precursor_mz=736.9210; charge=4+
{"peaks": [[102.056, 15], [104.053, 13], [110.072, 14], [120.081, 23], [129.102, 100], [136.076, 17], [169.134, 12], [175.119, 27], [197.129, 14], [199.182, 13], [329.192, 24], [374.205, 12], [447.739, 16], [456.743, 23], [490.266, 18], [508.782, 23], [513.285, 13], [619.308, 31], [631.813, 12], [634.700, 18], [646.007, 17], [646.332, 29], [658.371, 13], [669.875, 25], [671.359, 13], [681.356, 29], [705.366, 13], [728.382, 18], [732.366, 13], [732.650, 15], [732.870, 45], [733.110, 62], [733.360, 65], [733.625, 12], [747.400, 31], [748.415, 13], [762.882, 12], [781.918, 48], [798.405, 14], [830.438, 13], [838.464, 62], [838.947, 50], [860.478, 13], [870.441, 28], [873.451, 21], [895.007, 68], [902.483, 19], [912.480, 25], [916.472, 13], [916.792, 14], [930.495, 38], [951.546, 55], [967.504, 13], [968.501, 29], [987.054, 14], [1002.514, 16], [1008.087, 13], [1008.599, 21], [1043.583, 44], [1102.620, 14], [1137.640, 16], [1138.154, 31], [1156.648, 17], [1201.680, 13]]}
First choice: KINDTVGTTIILISHHVELIKEISDR - confident, 99%
PTMs: none
Molecular formula: C130H222N36O41
Calculated monoisotopic mass: 2943.6393 Da
Intensity explained: 42%
Protein match: ATP/GTP-binding site motif A (P-loop):ABC transporter:AAA ATPase (MMP1630, Q6LWS6)
Organism: Methanococcus maripaludis
Observed mass: 2943.655 Da
Labelled peaks: y(15)^2 (895.01), y(14)^2 (838.46), y(16)^2 (951.55), y(13)^2 (781.92), b(10) (1043.58), b(9) (930.50), y(6) (747.40), y(5) (619.31), y(1) (175.12), y(11)^2 (669.88), b(9)-H2O (912.48), b(9)-H2O^2 (456.74), y(4) (490.27), y(16)^3 (634.70), b(11) (1156.65), y(20)^2 (1137.64), immonium E (102.06), precursor-NH3^4 (732.65), y(9) (1102.62), immonium H (110.07), y(7) (860.48), b(10)-H2O^2 (513.29), y(10) (1201.68), y(17)^2 (1008.09), y(6)^2 (374.21)

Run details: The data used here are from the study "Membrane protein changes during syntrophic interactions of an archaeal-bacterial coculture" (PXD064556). The study's record names Nitratidesulfovibrio vulgaris str. Hildenborough and Methanococcus maripaludis S2. Recorded for this sample: treatment: monoculture; material: whole cells; medium: CCMA medium, anaerobic, 37 °C; time: stationary phase. Proteins were proteolysed with trypsin. Instrument: Orbitrap Exploris 480 (fragmentation by HCD).